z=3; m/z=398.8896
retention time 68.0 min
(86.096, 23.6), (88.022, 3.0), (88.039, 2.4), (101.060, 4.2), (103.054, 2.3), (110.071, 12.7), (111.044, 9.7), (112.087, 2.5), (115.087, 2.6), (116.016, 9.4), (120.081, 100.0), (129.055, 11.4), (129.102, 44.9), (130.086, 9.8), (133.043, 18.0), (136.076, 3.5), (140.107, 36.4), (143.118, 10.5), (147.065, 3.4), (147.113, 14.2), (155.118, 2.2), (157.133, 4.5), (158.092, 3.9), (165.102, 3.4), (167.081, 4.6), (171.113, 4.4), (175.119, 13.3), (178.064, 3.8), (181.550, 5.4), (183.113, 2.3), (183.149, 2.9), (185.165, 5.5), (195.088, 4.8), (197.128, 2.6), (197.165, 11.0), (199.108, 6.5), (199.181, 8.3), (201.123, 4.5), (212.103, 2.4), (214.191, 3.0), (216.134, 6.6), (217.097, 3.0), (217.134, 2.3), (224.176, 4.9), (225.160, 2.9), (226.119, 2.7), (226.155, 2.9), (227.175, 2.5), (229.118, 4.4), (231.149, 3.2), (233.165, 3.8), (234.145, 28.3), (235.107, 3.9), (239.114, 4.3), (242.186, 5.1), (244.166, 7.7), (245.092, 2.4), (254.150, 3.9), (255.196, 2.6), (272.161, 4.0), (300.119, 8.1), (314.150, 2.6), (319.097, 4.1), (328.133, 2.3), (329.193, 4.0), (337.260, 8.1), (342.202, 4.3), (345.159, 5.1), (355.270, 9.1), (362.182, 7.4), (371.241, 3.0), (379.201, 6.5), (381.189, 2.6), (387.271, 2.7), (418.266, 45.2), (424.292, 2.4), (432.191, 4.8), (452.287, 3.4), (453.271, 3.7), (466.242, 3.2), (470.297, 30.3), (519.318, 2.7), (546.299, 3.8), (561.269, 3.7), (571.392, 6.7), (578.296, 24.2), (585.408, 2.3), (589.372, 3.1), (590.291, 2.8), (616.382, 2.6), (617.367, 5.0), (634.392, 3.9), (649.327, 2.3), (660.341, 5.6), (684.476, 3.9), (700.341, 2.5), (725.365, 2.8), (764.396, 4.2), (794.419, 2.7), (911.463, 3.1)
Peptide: KLLDFC[Carbamidomethyl]K[Propionyl]SK (high, 90%)
Formula: C54H91N13O15S | Calculated monoisotopic mass: 1193.6478 Da | Bonds covered: 7 of 8 | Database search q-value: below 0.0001 | Order not fixed by the main ion series: K1-L2
Peak annotations: F immonium (120.081); y3 (418.266); y1-H2O (129.102); b4 (470.297); y2 (234.145); y4 (578.296); L/I immonium (86.096); C(cam) immonium (133.043); y1 (147.113); y1-NH3 (130.086); b3 (355.270); int LL-CO (199.181); b3-H2O (337.260); int K[Propionyl]S-CO (244.166); y2-H2O (216.134); b2 (242.186); int C[Carbamidomethyl]K[Propionyl] (345.159); b5 (617.367); b2-H2O (224.176); int C[Carbamidomethyl]K[Propionyl]S (432.191); y3-NH3 2+ (201.123); int LD (229.118); int LLD (342.202); int K[Propionyl]S (272.161); int K[Propionyl]S-H2O (254.150); b4-NH3 (453.271); y4-NH3 (561.269); b4-H2O (452.287); a5 (589.372); a2 (214.191); b2-NH3 (225.160); y5 (725.365); int LL (227.175); D immonium (88.039)

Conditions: The study's record names Escherichia coli and Homo sapiens. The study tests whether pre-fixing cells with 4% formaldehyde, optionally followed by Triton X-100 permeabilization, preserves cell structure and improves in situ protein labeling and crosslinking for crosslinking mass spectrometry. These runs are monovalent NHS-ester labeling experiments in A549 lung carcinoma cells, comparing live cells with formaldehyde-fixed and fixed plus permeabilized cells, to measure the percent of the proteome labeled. Experimental condition: strain: A549; material: cells; treatment: 4% formaldehyde fixation; dose: 1 mM labeling reagent; time: 30 min labeling; medium: Ham's F-12K with 10% FBS. The protease used was trypsin. Which instrument and fragmentation? Orbitrap Eclipse and HCD.